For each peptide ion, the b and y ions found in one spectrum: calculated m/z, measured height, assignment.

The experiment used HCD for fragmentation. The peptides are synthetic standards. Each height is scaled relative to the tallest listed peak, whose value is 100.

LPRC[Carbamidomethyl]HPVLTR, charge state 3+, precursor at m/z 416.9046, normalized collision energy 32
BEGIN PEAKS
m/z=175.119 intensity=28 assignment=y1
m/z=211.144 intensity=2 assignment=b2
m/z=276.167 intensity=10 assignment=y2
m/z=293.190 intensity=69 assignment=y5²⁺
m/z=332.671 intensity=13 assignment=b5²⁺
m/z=361.719 intensity=1 assignment=y6²⁺
m/z=367.245 intensity=6 assignment=b3
m/z=381.197 intensity=7 assignment=b6²⁺
m/z=389.251 intensity=100 assignment=y3
m/z=430.732 intensity=6 assignment=b7²⁺
m/z=441.734 intensity=1 assignment=y7²⁺
m/z=488.319 intensity=77 assignment=y4
m/z=519.785 intensity=5 assignment=y8²⁺
m/z=527.276 intensity=11 assignment=b4
m/z=537.797 intensity=1 assignment=b9²⁺
m/z=568.311 intensity=63 assignment=y9²⁺
m/z=585.372 intensity=72 assignment=y5
m/z=664.335 intensity=76 assignment=b5
m/z=722.431 intensity=2 assignment=y6
m/z=761.388 intensity=1 assignment=b6
m/z=882.461 intensity=3 assignment=y7
END PEAKS

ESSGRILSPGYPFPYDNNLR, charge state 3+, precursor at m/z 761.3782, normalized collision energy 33
BEGIN PEAKS
m/z=175.119 intensity=6 assignment=y1
m/z=217.082 intensity=2 assignment=b2
m/z=288.203 intensity=2 assignment=y2
m/z=402.246 intensity=1 assignment=y3
m/z=446.220 intensity=33 assignment=y7²⁺
m/z=492.759 intensity=1 assignment=b10²⁺
m/z=516.289 intensity=14 assignment=y4
m/z=519.754 intensity=6 assignment=y8²⁺
m/z=568.280 intensity=3 assignment=y9²⁺
m/z=574.291 intensity=4 assignment=b11²⁺
m/z=622.817 intensity=4 assignment=b12²⁺
m/z=630.321 intensity=3 assignment=b6
m/z=631.316 intensity=12 assignment=y5
m/z=649.812 intensity=2 assignment=y10²⁺
m/z=743.405 intensity=6 assignment=b7
m/z=794.379 intensity=15 assignment=y6
m/z=830.437 intensity=10 assignment=b8
m/z=891.432 intensity=100 assignment=y7
m/z=927.489 intensity=2 assignment=b9
m/z=984.511 intensity=27 assignment=b10
m/z=1033.526 intensity=2 assignment=y18²⁺
m/z=1038.500 intensity=12 assignment=y8
m/z=1135.553 intensity=34 assignment=y9
m/z=1147.574 intensity=28 assignment=b11
m/z=1391.695 intensity=4 assignment=b13
END PEAKS

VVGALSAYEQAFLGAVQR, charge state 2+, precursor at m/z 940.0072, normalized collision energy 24
BEGIN PEAKS
m/z=175.119 intensity=16 assignment=y1
m/z=199.144 intensity=6 assignment=b2
m/z=256.166 intensity=11 assignment=b3
m/z=303.178 intensity=32 assignment=y2
m/z=327.203 intensity=31 assignment=b4
m/z=402.246 intensity=30 assignment=y3
m/z=440.287 intensity=24 assignment=b5
m/z=473.283 intensity=26 assignment=y4
m/z=527.319 intensity=7 assignment=b6
m/z=530.305 intensity=100 assignment=y5
m/z=598.356 intensity=22 assignment=b7
m/z=643.389 intensity=46 assignment=y6
m/z=761.419 intensity=14 assignment=b8
m/z=776.910 intensity=6 assignment=y14²⁺
m/z=790.457 intensity=48 assignment=y7
m/z=840.939 intensity=7 assignment=y16²⁺
m/z=861.494 intensity=45 assignment=y8
m/z=890.462 intensity=15 assignment=b9
m/z=890.473 intensity=15 assignment=y17²⁺
m/z=989.553 intensity=39 assignment=y9
m/z=1018.520 intensity=10 assignment=b10
m/z=1089.557 intensity=19 assignment=b11
m/z=1118.595 intensity=58 assignment=y10
m/z=1236.626 intensity=14 assignment=b12
m/z=1281.659 intensity=85 assignment=y11
m/z=1349.710 intensity=16 assignment=b13
m/z=1352.696 intensity=45 assignment=y12
m/z=1406.731 intensity=6 assignment=b14
m/z=1439.728 intensity=70 assignment=y13
m/z=1477.769 intensity=7 assignment=b15
m/z=1552.812 intensity=17 assignment=y14
m/z=1576.837 intensity=5 assignment=b16
m/z=1680.870 intensity=9 assignment=y16
m/z=1704.896 intensity=3 assignment=b17
END PEAKS

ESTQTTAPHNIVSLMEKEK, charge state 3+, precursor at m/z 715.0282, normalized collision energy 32
BEGIN PEAKS
m/z=147.113 intensity=20 assignment=y1
m/z=217.082 intensity=15 assignment=b2
m/z=276.155 intensity=12 assignment=y2
m/z=404.250 intensity=20 assignment=y3
m/z=533.293 intensity=13 assignment=y4
m/z=664.356 intensity=38 assignment=y11²⁺
m/z=712.882 intensity=100 assignment=y12²⁺
m/z=748.401 intensity=25 assignment=y13²⁺
m/z=777.417 intensity=12 assignment=y6
m/z=798.924 intensity=44 assignment=y14²⁺
m/z=849.448 intensity=82 assignment=y15²⁺
m/z=864.450 intensity=44 assignment=y7
m/z=913.477 intensity=6 assignment=y16²⁺
m/z=963.518 intensity=41 assignment=y8
m/z=964.001 intensity=14 assignment=y17²⁺
m/z=1076.602 intensity=12 assignment=y9
m/z=1190.645 intensity=24 assignment=y10
m/z=1424.757 intensity=5 assignment=y12
END PEAKS

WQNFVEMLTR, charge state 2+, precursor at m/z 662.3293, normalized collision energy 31
BEGIN PEAKS
m/z=175.119 intensity=8 assignment=y1
m/z=276.167 intensity=4 assignment=y2
m/z=315.145 intensity=21 assignment=b2
m/z=389.251 intensity=4 assignment=y3
m/z=429.188 intensity=5 assignment=b3
m/z=520.291 intensity=14 assignment=y4
m/z=576.257 intensity=2 assignment=b4
m/z=649.334 intensity=28 assignment=y5
m/z=748.402 intensity=29 assignment=y6
m/z=895.471 intensity=27 assignment=y7
m/z=1009.514 intensity=100 assignment=y8
m/z=1137.572 intensity=15 assignment=y9
END PEAKS

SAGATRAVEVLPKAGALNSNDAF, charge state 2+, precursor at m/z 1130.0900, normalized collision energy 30
BEGIN PEAKS
m/z=216.098 intensity=2 assignment=b3
m/z=544.284 intensity=4 assignment=b6
m/z=553.225 intensity=2 assignment=y5
m/z=615.321 intensity=2 assignment=b7
m/z=667.268 intensity=3 assignment=y6
m/z=714.389 intensity=8 assignment=b8
m/z=740.418 intensity=2 assignment=b16²⁺
m/z=780.352 intensity=2 assignment=y7
m/z=843.432 intensity=18 assignment=b9
m/z=853.981 intensity=8 assignment=b18²⁺
m/z=897.497 intensity=4 assignment=b19²⁺
m/z=908.411 intensity=4 assignment=y9
m/z=942.500 intensity=29 assignment=b10
m/z=954.518 intensity=4 assignment=b20²⁺
m/z=979.448 intensity=5 assignment=y10
m/z=1012.032 intensity=27 assignment=b21²⁺
m/z=1047.551 intensity=8 assignment=b22²⁺
m/z=1051.055 intensity=2 assignment=y21²⁺
m/z=1055.584 intensity=100 assignment=b11
m/z=1152.637 intensity=4 assignment=b12
m/z=1204.596 intensity=38 assignment=y12
m/z=1280.732 intensity=16 assignment=b13
m/z=1317.680 intensity=8 assignment=y13
m/z=1351.769 intensity=11 assignment=b14
m/z=1408.791 intensity=3 assignment=b15
m/z=1416.748 intensity=2 assignment=y14
m/z=1479.828 intensity=3 assignment=b16
m/z=1545.791 intensity=2 assignment=y15
m/z=1592.912 intensity=4 assignment=b17
END PEAKS

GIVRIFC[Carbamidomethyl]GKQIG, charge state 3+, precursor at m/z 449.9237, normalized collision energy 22
BEGIN PEAKS
m/z=171.113 intensity=8 assignment=b2
m/z=189.123 intensity=2 assignment=y2
m/z=213.645 intensity=1 assignment=b4²⁺
m/z=270.181 intensity=1 assignment=b3
m/z=270.187 intensity=1 assignment=b5²⁺
m/z=317.182 intensity=1 assignment=y3
m/z=331.668 intensity=1 assignment=y6²⁺
m/z=343.721 intensity=1 assignment=b6²⁺
m/z=405.202 intensity=1 assignment=y7²⁺
m/z=423.736 intensity=1 assignment=b7²⁺
m/z=426.282 intensity=2 assignment=b4
m/z=502.298 intensity=6 assignment=y5
m/z=516.295 intensity=1 assignment=b9²⁺
m/z=539.366 intensity=3 assignment=b5
m/z=539.795 intensity=10 assignment=y9²⁺
m/z=580.324 intensity=11 assignment=b10²⁺
m/z=589.329 intensity=100 assignment=y10²⁺
m/z=636.866 intensity=4 assignment=b11²⁺
m/z=645.871 intensity=1 assignment=y11²⁺
m/z=662.329 intensity=6 assignment=y6
m/z=686.435 intensity=3 assignment=b6
m/z=809.397 intensity=1 assignment=y7
m/z=846.465 intensity=1 assignment=b7
m/z=903.487 intensity=1 assignment=b8
m/z=1031.582 intensity=3 assignment=b9
END PEAKS

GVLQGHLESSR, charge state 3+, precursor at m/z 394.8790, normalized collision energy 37
BEGIN PEAKS
m/z=157.097 intensity=22 assignment=b2
m/z=175.119 intensity=25 assignment=y1
m/z=262.151 intensity=6 assignment=y2
m/z=270.181 intensity=1 assignment=b3
m/z=349.183 intensity=50 assignment=y3
m/z=364.688 intensity=40 assignment=y6²⁺
m/z=393.199 intensity=13 assignment=y7²⁺
m/z=457.228 intensity=3 assignment=y8²⁺
m/z=478.226 intensity=77 assignment=y4
m/z=504.759 intensity=1 assignment=b10²⁺
m/z=513.770 intensity=1 assignment=y9²⁺
m/z=591.310 intensity=100 assignment=y5
m/z=592.320 intensity=27 assignment=b6
m/z=728.369 intensity=18 assignment=y6
m/z=785.390 intensity=41 assignment=y7
m/z=913.449 intensity=4 assignment=y8
END PEAKS

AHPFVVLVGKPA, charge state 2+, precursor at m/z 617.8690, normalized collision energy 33
BEGIN PEAKS
m/z=187.108 intensity=78 assignment=y2
m/z=209.103 intensity=100 assignment=b2
m/z=372.224 intensity=7 assignment=y4
m/z=453.224 intensity=6 assignment=b4
m/z=552.293 intensity=7 assignment=b5
m/z=573.345 intensity=8 assignment=b11²⁺
m/z=584.377 intensity=5 assignment=y6
m/z=651.361 intensity=13 assignment=b6
m/z=683.445 intensity=5 assignment=y7
m/z=764.445 intensity=20 assignment=b7
m/z=782.513 intensity=4 assignment=y8
m/z=863.514 intensity=15 assignment=b8
m/z=1026.635 intensity=24 assignment=y10
END PEAKS